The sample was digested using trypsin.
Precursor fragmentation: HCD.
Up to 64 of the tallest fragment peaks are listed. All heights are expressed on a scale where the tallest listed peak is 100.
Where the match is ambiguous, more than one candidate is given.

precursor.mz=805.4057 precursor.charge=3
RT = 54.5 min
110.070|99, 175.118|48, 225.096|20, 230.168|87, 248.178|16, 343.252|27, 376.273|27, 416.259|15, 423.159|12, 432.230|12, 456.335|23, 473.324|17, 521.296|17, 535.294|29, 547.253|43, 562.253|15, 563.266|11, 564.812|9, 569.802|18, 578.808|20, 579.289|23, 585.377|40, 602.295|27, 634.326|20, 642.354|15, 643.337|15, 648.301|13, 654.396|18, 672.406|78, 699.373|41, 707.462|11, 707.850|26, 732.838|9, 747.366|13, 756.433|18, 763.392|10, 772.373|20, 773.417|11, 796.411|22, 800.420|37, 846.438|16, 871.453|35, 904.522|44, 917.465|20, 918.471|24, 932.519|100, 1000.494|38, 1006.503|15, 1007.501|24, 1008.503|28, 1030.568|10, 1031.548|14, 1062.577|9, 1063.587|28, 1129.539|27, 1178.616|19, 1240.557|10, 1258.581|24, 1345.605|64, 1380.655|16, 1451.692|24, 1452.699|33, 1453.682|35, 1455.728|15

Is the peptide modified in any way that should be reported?
Yes, namely a TMT 6/10/11-plex tag on the N-terminus.

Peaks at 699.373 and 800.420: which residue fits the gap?
Gap of 101.047 observed, consistent with residue mass 101.048 for threonine (T).

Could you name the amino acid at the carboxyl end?
Arginine, symbol R.

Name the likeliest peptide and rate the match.
1. (tmt)-LLESPYHSEEEATGPEAVAR - secure

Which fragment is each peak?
{"110.070": "imm(H)", "175.118": "y1", "225.096": "HS internal", "230.168": "cleaved tag", "343.252": "b1", "416.259": "y4", "456.335": "b2", "535.294": "b7++", "569.802": "b8-H2O++", "578.808": "b8++", "585.377": "b3", "634.326": "b9-H2O++", "642.354": "y6", "643.337": "b9++", "654.396": "b4-H2O", "672.406": "b4", "699.373": "y7", "707.850": "b10++", "732.838": "y14-H2O++", "772.373": "b11++", "800.420": "y8", "871.453": "y9", "904.522": "a6", "932.519": "b6", "1000.494": "y10", "1129.539": "y11", "1240.557": "y12-H2O", "1258.581": "y12", "1345.605": "y13"}
Apparently also in the isolation window: (tmt)-SDDTVVAIPYGSR/2 at m/z 804.93, with b3 547.253, b4 648.301, b5 747.366, b6 846.438, b7 917.465